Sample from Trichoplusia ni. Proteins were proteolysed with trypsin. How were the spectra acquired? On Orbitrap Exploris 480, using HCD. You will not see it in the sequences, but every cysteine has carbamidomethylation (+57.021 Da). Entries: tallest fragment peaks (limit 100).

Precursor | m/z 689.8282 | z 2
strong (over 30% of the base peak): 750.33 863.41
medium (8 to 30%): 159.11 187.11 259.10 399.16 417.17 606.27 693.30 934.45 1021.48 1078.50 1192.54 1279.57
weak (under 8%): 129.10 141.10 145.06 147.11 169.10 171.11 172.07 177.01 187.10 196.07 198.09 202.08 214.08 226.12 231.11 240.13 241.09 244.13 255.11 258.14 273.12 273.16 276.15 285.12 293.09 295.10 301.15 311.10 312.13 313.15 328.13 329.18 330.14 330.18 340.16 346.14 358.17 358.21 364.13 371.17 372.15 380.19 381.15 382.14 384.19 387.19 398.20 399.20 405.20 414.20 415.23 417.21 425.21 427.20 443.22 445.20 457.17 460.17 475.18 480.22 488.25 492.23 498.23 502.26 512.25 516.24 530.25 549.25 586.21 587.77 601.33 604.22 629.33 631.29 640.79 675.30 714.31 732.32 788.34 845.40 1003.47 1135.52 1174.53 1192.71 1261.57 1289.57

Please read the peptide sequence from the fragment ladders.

The neutral mass of the precursor (m/z 689.8282, 2+) is 1377.642 Da.

From the C-terminus, the y series, with water plus one proton (19.018) as its origin:
y1 147.11: +128.09 = K
y2 276.15: +129.04 = E
y3 405.20: +129.05 = E
y4 492.23: +87.03 = S
y5 549.25: +57.02 = G
y6 606.27: +57.02 = G
y7 693.30: +87.03 = S
y8 750.33: +57.03 = G
y9 863.41: +113.08 = L/I
y10 934.45: +71.04 = A
y11 1021.48: +87.03 = S
y12 1078.50: +57.02 = G
y13 1135.52: +57.02 = G
y14 1192.54: +57.02 = G
y15 1279.57: +87.03 = S
From the final y ion to the full peptide (MH+): 99.08 = V

b series (read from the N-terminus; start 1.007, a proton):
b2 187.11: +186.10 = a gap consistent with S + V
b3 244.13: +57.02 = G
b4 301.15: +57.02 = G
b5 358.17: +57.02 = G
b6 445.20: +87.03 = S
b7 516.24: +71.04 = A
b8 629.33: +113.09 = L/I

With a calculated mass of 1377.637 Da, VSGGGSAIGSGGSEEK is the matched peptide. The ladders do not distinguish L from I.

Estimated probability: 0.99
Ion assignments:
* 129.10 = y1-H2O
* 145.06 = internal-SG
* 147.11 = y1
* 159.11 = a2
* 169.10 = b2-H2O
* 171.11 = internal-IG
* 172.07 = internal-GGG
* 187.11 = b2
* 202.08 = internal-SGG
* 226.12 = b3-H2O
* 244.13 = b3
* 258.14 = y2-H2O
* 259.10 = internal-SGGG
* 273.12 = internal-GGSA
* 273.16 = a4
* 276.15 = y2
* 301.15 = b4
* 329.18 = internal-GSAI
* 330.18 = a5
* 340.16 = b5-H2O
* 358.17 = b5
* 387.19 = y3-H2O
* 405.20 = y3
* 427.20 = b6-H2O
* 445.20 = b6
* 488.25 = a7
* 492.23 = y4
* 498.23 = b7-H2O
* 516.24 = b7
* 549.25 = y5
* 587.77 = y14-H2O++
* 601.33 = a8
* 606.27 = y6
* 629.33 = b8
* 631.29 = y15-H2O++
* 675.30 = y7-H2O
* 693.30 = y7
* 732.32 = y8-H2O
* 750.33 = y8
* 845.40 = y9-H2O
* 863.41 = y9
* 934.45 = y10
* 1003.47 = y11-H2O
* 1021.48 = y11
* 1078.50 = y12
* 1135.52 = y13
* 1174.53 = y14-H2O
* 1192.54 = y14
* 1261.57 = y15-H2O
* 1279.57 = y15